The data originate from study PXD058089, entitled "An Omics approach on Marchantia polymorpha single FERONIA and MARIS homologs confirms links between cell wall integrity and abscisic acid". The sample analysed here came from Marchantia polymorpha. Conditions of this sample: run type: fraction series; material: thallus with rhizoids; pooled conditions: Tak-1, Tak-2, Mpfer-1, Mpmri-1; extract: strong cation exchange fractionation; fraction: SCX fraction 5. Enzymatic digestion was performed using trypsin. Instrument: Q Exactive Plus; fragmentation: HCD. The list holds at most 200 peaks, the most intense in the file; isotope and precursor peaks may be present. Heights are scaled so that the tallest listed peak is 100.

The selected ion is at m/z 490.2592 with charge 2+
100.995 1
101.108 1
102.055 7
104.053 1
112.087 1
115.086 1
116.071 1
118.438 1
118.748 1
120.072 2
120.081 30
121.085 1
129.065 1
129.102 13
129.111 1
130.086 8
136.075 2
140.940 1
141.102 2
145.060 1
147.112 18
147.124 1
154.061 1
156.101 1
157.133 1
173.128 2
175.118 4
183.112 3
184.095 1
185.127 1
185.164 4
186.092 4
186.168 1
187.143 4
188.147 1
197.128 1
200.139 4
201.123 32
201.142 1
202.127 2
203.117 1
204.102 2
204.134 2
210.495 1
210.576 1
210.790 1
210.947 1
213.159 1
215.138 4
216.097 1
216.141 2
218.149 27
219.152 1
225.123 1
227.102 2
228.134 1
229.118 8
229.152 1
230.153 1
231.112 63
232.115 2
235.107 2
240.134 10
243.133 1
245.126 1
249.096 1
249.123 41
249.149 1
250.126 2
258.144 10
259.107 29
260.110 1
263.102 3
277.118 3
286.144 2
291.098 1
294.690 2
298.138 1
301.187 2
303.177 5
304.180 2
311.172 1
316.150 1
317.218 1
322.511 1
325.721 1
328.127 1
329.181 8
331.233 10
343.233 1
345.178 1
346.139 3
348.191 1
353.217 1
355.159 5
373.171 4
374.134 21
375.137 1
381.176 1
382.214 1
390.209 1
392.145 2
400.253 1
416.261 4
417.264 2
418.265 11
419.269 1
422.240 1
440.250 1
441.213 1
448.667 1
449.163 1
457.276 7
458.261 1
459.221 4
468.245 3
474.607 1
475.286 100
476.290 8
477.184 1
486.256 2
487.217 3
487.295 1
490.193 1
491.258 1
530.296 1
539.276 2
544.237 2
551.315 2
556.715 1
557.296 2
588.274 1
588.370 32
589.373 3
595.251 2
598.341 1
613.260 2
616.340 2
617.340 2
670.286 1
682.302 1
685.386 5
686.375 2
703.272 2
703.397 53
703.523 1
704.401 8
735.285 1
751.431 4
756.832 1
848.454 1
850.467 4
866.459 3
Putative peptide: EFDLGSLAK
Conf.: 50%
Close rivals: EFDIGSLAK, 50%
Precursor neutral mass: 978.504 Da
Annotated peaks for the leading candidate: 147.11: y1 | 218.15: y2 | 331.23: y3 | 418.27: y4 | 475.29: y5 | 588.37: y6 | 294.69: y6(2+) | 703.40: y7 | 850.47: y8 | 277.12: b2 | 392.15: b3 | 129.10: y1-H2O | 130.09: y1-NH3 | 200.14: y2-H2O | 201.12: y2-NH3 | 400.25: y4-H2O | 457.28: y5-H2O | 458.26: y5-NH3 | 685.39: y7-H2O | 686.38: y7-NH3 | 259.11: b2-H2O | 374.13: b3-H2O | 487.22: b4-H2O | 544.24: b5-H2O | 102.06: a1 | 249.12: a2 | 145.06: internal-GS | 157.13: internal-LA-CO | 185.13: internal-LA | 229.12: internal-DL | 235.11: internal-FD-CO | 240.13: internal-LGS-H2O | 258.14: internal-LGS | 263.10: internal-FD | 329.18: internal-GSLA | 373.17: internal-DLGS | 101.11: imm. K | 120.08: imm. F | 121.09: imm. F isotope | 202.13: y2-NH3 isotope | 219.15: y2 isotope | 250.13: a2 isotope | 260.11: b2-H2O isotope | 375.14: b3-H2O isotope | 419.27: y4 isotope | 476.29: y5 isotope | 589.37: y6 isotope | 704.40: y7 isotope